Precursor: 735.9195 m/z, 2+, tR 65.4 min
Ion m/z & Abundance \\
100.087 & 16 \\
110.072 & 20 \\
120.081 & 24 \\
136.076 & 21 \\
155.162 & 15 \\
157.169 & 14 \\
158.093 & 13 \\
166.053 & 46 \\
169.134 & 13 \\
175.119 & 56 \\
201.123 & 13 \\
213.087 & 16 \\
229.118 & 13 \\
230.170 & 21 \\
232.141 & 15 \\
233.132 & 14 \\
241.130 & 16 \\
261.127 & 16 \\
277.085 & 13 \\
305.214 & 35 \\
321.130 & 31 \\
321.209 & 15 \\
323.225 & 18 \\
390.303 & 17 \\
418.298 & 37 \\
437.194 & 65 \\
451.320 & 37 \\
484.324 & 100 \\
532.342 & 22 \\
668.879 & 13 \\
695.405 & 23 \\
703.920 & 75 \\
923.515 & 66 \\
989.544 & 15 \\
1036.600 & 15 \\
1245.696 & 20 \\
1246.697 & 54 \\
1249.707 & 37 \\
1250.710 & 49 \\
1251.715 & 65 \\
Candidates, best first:
  (+304.21)-LNYLDILM(+15.99)R (0.99)
Modified residues: a TMTpro tag on the N-terminus and oxidation on M8; Theoretical neutral mass: 1469.8237 Da; Mass error: +0.5 ppm; Matched intensity: 42%; Bonds covered: 6 of 8; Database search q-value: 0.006; From protein: Integrin alpha-6 (ITGA6, P23229); Position in protein: 1007-1015
Ions assigned: y1 +R at 175.12; b1 +(+304.21)-L at 418.30; b2 +N at 532.34; b3 +Y at 695.41; b5 +LD at 923.52; b6 +I at 1036.60; y1-NH3 at 158.09; y4-CH4SO at 484.32; y8-CH4SO at 989.54; a1 at 390.30; precursor-CH4SO^2 at 703.92; immonium Y at 136.08; cleaved tag at 305.21

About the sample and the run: Sample from Homo sapiens. The sample: strain: PC3; fraction: 17. Proteins were cut into peptides with trypsin. The peptide ions were fragmented by HCD; the mass spectrometer was Q Exactive.